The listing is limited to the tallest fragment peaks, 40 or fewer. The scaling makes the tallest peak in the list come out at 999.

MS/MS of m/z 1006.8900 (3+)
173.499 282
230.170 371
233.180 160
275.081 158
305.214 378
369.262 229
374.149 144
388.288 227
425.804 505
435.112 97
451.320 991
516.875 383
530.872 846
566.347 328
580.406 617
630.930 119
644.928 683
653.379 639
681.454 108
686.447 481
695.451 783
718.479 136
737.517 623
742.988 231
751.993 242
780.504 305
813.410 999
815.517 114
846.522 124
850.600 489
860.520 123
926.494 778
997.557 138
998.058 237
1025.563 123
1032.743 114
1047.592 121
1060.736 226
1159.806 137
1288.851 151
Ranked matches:
1. [TMTpro]-K[TMTpro]LPIVETLGC[Carbamidomethyl]C[Carbamidomethyl]NVIC[Carbamidomethyl]SDK[TMTpro] (99%)
Modified residues: a TMTpro tag on the N-terminus, a TMTpro tag on K1, carbamidomethylation on C10, carbamidomethylation on C11, carbamidomethylation on C15 and a TMTpro tag on K18
Elemental formula: C112[13C]21H227N27[15N]6O38S3
Peak assignments:
m/z 813.410: y4
m/z 451.320: y1
m/z 530.872: b4²⁺
m/z 695.451: b7²⁺
m/z 926.494: y5
m/z 644.928: b6²⁺
m/z 653.379: y3
m/z 737.517: b1
m/z 580.406: b5²⁺
m/z 425.804: b2²⁺
m/z 850.600: b2
m/z 686.447: b7-H2O²⁺
m/z 305.214: whole tag
m/z 566.347: y2
m/z 780.504: b9²⁺
m/z 751.993: b8²⁺
m/z 998.058: b12²⁺+i
m/z 742.988: b8-H2O²⁺
m/z 369.262: b1²⁺
m/z 1060.736: b4
m/z 275.081: C[Carbamidomethyl]N internal
m/z 1288.851: b6
m/z 374.149: C[Carbamidomethyl]NV internal
m/z 997.557: b12²⁺
m/z 1159.806: b5
m/z 860.520: b10²⁺
m/z 1025.563: y6
m/z 1032.743: a4
m/z 435.112: C[Carbamidomethyl]C[Carbamidomethyl]N internal

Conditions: The sample material stems from Rattus norvegicus. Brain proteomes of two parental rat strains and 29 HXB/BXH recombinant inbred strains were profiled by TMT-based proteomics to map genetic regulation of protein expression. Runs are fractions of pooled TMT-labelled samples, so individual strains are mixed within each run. Conditions of this sample: material: whole brain. Proteolysis was carried out with trypsin. Precursors were fragmented using HCD; instrument: Orbitrap Fusion.